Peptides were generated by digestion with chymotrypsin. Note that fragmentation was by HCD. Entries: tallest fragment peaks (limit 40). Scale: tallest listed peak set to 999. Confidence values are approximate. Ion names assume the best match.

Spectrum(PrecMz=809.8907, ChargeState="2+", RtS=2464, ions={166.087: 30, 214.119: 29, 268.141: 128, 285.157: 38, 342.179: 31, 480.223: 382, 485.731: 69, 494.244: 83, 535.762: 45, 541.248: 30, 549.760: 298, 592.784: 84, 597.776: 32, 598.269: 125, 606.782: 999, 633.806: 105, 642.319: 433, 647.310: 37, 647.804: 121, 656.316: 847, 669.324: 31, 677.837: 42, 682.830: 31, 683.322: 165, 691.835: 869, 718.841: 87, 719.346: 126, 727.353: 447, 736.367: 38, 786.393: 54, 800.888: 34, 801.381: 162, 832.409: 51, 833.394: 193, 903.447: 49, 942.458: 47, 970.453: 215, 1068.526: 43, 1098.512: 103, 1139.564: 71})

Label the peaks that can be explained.
y1 +F 166.087
y7 786.393
y10 +PAN 1068.526
y11 +A 1139.564
b2 +(pyro)-QR 268.141
b4 +PD 480.223
b7 +APA 719.346
b8 +N 833.394
b9 +H 970.453
b9++ 485.731
b10 +Q 1098.512
b10++ 549.760
b11++ +N 606.782
b12++ +V 656.316
b13++ +A 691.835
b14++ +A 727.353
b10-NH3++ 541.248
b11-H2O++ 597.776
b11-NH3++ 598.269
b12-H2O++ 647.310
b12-NH3++ 647.804
b13-H2O++ 682.830
b13-NH3++ 683.322
b14-NH3++ 718.841
a9 942.458
prec-H2O++ 800.888
prec-NH3++ 801.381
NV internal 214.119
NVA internal 285.157
QNV internal 342.179

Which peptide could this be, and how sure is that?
{"(pyro)-QRPDAPANHQNVAAF": 0.99}